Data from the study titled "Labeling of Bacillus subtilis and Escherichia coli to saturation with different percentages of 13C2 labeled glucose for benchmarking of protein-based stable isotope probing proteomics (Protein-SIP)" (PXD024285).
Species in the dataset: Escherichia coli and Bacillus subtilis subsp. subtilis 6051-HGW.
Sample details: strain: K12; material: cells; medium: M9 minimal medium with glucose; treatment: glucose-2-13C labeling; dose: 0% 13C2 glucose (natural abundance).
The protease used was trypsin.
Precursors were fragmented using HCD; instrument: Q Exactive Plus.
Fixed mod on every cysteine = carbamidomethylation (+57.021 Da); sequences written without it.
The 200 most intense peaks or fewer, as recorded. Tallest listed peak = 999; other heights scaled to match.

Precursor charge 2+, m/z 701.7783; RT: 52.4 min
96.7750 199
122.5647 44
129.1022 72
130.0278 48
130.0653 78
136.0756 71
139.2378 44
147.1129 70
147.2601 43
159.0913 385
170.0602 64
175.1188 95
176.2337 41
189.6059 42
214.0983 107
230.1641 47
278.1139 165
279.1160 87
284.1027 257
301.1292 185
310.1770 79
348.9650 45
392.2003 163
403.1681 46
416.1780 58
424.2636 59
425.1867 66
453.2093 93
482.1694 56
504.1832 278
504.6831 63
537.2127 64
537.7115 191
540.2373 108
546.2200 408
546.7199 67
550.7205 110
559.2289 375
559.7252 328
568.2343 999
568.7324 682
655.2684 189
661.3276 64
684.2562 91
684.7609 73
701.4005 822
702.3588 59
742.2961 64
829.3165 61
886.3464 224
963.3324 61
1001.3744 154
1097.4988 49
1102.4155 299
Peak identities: 159.09 (imm(W)); 1102.42 (y10); 284.10 (b2-NH3); 886.35 (y8); 655.27 (y5); 301.13 (b2); 1001.37 (y9); 540.24 (y4); 175.12 (y1); 453.21 (y3); 136.08 (imm(Y)); 742.30 (y6); 829.32 (y7)
Potential peptides:
1) WNTDGSSN[Deamidated]SYDR	0.99
Molecular formula: C57H79N17O25 | Precursor error: -0.9 ppm | Matched intensity: 25% | Bonds covered: 9 of 11 | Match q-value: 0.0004 | Protein match: Hydroxamate siderophore receptor FhuE (fhuE, P16869) | Position in protein: 281-292 | Organism: Escherichia coli | Residues whose order the peaks leave open: W1-N2, Y10-D11